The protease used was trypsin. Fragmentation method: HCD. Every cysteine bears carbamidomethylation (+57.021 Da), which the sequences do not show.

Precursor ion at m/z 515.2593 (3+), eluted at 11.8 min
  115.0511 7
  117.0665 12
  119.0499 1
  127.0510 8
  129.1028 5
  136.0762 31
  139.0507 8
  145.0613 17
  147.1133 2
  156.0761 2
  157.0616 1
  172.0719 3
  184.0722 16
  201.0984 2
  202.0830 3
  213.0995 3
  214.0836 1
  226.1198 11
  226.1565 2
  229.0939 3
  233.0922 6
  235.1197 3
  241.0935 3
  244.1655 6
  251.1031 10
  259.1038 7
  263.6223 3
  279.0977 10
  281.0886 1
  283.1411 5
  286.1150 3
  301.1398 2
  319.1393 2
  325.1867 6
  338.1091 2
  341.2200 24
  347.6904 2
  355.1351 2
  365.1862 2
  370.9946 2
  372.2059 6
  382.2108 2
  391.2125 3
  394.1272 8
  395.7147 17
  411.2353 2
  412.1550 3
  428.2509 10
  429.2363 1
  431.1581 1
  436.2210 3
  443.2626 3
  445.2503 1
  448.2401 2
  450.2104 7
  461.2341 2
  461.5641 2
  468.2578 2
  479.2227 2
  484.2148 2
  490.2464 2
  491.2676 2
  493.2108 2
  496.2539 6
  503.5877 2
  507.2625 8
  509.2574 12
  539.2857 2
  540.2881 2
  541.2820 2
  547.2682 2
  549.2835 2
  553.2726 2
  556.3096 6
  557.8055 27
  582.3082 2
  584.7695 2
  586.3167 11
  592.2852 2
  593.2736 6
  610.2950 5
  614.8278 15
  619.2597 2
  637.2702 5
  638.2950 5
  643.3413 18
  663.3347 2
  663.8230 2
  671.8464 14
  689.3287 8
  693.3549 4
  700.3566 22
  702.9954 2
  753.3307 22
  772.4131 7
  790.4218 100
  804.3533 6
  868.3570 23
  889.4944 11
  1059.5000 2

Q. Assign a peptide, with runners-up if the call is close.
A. GSGGGGGPQVPHQSPPK
Assignment confidence: 99%

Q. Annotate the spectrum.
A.
| m/z | ion |
|---|---|
| 115.0511 | int(GG) |
| 117.0665 | a2 |
| 127.0510 | b2-H2O |
| 129.1028 | y1-H2O |
| 145.0613 | b2 |
| 147.1133 | y1 |
| 172.0719 | int(GGG) |
| 184.0722 | b3-H2O |
| 202.0830 | b3 |
| 226.1198 | int(PQ) |
| 226.1565 | y2-H2O |
| 229.0939 | int(GGGG) |
| 235.1197 | int(PH) |
| 241.0935 | b4-H2O |
| 244.1655 | y2 |
| 259.1038 | b4 |
| 283.1411 | int(GPQ) |
| 325.1867 | int(PQV) |
| 341.2200 | y3 |
| 355.1351 | b6-H2O |
| 382.2108 | int(GPQV) |
| 395.7147 | y7²⁺ |
| 412.1550 | b7-H2O |
| 428.2509 | y4 |
| 445.2503 | y8²⁺ |
| 450.2104 | int(PHQS) |
| 496.2539 | y16³⁺ |
| 509.2574 | precursor-H2O³⁺ |
| 539.2857 | y5-NH3 |
| 547.2682 | int(PHQSP) |
| 556.3096 | y5 |
| 557.8055 | y10²⁺ |
| 586.3167 | y11²⁺ |
| 593.2736 | b14-H2O²⁺ |
| 614.8278 | y12²⁺ |
| 637.2702 | b9-H2O |
| 643.3413 | y13²⁺ |
| 663.3347 | y14-NH3²⁺ |
| 671.8464 | y14²⁺ |
| 700.3566 | y15²⁺ |
| 772.4131 | y7-H2O |
| 790.4218 | y7 |
| 889.4944 | y8 |